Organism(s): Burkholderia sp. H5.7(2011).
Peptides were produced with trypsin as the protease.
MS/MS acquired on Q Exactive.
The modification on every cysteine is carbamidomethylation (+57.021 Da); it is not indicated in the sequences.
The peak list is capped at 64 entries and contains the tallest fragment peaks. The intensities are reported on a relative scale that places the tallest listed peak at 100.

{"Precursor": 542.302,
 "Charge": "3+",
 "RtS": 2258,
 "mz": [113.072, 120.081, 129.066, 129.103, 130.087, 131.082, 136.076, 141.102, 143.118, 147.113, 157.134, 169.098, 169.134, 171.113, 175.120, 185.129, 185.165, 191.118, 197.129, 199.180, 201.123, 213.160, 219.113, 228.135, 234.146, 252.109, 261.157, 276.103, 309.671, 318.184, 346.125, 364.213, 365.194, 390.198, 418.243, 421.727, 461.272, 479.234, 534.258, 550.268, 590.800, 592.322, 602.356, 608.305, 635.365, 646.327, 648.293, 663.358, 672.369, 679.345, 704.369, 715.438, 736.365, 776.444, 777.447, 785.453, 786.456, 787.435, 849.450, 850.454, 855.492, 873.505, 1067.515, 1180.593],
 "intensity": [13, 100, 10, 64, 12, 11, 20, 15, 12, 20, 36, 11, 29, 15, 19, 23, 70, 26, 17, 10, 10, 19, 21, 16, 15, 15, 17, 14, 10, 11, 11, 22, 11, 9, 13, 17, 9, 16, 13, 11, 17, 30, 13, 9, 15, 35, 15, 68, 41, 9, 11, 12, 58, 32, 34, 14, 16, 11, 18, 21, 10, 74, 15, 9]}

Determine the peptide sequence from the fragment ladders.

For precursor m/z 542.302 and charge 3+: neutral mass 1623.884 Da.

The y ladder begins at 19.018 (water plus a proton) and is read from the C-terminus:
y1 147.113: +128.095 = K
y2 234.146: +87.033 = S
y4 461.272: +227.126 = possibly A + R, or L/I + N, or Q + V (order not shown)
y5 608.305: +147.033 = M(+15.99)
y6 679.345: +71.040 = A
y7 736.365: +57.020 = G
y8 849.450: +113.085 = L/I
From the final y ion to the full peptide (MH+): 775.44 = unidentified residues

b series, reading in from the N-terminus, initial value a proton (1.007):
b? 252.109: +251.102 = possibly H + N (order not shown)
b? 365.194: +113.085 = L/I
b? 479.234: +114.040 = N
b? 592.322: +113.088 = L/I
b? 663.358: +71.036 = A
b? 776.444: +113.086 = L/I

From these steps alone: {251.102}LNLALLGAM(+15.99){227.126}SK. I and L are not distinguished.

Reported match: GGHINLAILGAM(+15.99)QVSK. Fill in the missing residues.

The gap of 251.102 is GGH, calculated 251.102.
The gap of 227.126 is QV, calculated 227.127.
The peptide's calculated mass is 1623.877 Da.

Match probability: 99%
Ion assignments: 663.358 b7; 129.103 y1-H2O; 736.365 y7; 672.369 y7-CH4SO; 646.327 b7-NH3; 776.444 b8; 592.322 b6; 147.113 y1; 849.450 y8; 479.234 b5; 234.146 y2; 252.109 b3; 635.365 a7; 785.453 y8-CH4SO; 276.103 GAM(+15.99) internal; 130.087 y1-NH3; 365.194 b4; 608.305 y5; 679.345 y6; 461.272 y4